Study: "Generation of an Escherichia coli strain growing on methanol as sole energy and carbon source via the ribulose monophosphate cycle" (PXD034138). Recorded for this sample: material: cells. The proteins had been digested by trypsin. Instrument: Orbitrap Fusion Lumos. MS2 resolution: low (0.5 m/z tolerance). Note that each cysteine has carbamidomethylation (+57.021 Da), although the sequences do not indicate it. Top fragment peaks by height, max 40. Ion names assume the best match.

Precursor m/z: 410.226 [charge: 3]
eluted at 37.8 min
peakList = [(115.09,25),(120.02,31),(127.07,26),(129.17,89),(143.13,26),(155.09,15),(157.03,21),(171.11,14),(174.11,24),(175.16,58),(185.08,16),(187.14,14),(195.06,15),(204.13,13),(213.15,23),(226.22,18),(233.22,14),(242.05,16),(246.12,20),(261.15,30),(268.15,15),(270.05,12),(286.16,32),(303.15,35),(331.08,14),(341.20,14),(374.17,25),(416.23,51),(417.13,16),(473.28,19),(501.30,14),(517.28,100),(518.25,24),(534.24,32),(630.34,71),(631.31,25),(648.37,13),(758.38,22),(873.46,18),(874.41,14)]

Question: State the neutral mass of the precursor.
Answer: Take the m/z, subtract 1.00728, multiply what remains by 3, and you get 1227.656 Da.

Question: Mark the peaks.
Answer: 175.16 [y_1 +R]; 303.15 [y_2 +Q]; 416.23 [y_3 +L]; 517.28 [y_4 +T]; 630.34 [y_5 +L]; 758.38 [y_6 +K]; 873.46 [y_7 +D]; 157.03 [y_1-18]; 185.08 [b_2-17]; 242.05 [b_3-17]; 174.11 [a_2]; 417.13 [y_3 isotope]; 518.25 [y_4 isotope]; 631.31 [y_5 isotope]

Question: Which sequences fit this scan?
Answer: NSGPDKLTLQR
Reliability: 99%

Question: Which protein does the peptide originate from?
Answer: Translation initiation factor IF-2 (infB, P0A706), residues 53 to 63.

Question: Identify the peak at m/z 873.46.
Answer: That's y_7 at m/z 873.46, in other words the last 7 residues (DKLTLQR), charge 1+.

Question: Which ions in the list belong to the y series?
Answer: y1, y2, y3, y4, y5, y6 and y7.